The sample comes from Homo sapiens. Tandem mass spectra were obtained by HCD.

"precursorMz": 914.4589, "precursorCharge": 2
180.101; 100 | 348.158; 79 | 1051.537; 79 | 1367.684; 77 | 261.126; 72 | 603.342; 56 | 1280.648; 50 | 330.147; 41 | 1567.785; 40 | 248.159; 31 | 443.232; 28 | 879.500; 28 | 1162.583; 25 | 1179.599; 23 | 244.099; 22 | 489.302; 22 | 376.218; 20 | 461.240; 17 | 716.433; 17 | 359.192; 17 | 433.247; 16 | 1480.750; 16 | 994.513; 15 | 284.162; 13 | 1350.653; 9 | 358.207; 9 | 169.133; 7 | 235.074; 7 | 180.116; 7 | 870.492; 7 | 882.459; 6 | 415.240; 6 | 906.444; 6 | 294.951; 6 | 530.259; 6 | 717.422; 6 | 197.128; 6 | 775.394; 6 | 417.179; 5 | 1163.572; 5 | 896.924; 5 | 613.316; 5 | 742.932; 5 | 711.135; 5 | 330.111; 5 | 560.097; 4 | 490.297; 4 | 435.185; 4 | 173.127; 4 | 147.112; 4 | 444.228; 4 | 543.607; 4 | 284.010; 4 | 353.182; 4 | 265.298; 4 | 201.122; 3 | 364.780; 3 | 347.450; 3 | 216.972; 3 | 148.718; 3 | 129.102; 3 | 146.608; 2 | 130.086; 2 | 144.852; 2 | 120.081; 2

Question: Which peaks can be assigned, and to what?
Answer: y1 (147.112), y2 (248.159), y3 (376.218), y4 (489.302), y5 (603.342), y6 (716.433), y7 (879.500), y8 (994.513), y9 (1051.537), y10 (1179.599), y11 (1280.648), y12 (1367.684), y13 (1480.750), y14 (1567.785), b2 (261.126), b3 (348.158), b4 (461.240), y1-H2O (129.102), y1-NH3 (130.086), y3-H2O (358.207), y3-NH3 (359.192), y10-NH3 (1162.583), y12-NH3 (1350.653), y14-H2O^2 (775.394), b2-CH4SO (197.128), b3-H2O (330.147), b4-H2O (443.232), b5-H2O (530.259), a4 (433.247), p-CH4SO^2 (882.459), int(SL-CO) (173.127), int(SL) (201.122), int(M[+15.9949]S) (235.074)

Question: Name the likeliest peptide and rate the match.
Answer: IM[+15.9949]SLSTQGDYINLQTK
Confidence: confident

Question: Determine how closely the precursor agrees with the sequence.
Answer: Since the calculated m/z is 914.4615, the error works out to -2.8 ppm.

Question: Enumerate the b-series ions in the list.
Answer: b2, b3 and b4.

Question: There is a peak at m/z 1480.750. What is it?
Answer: The peak at m/z 1480.750 is y13: the last 13 residues (LSTQGDYINLQTK), charge 1+.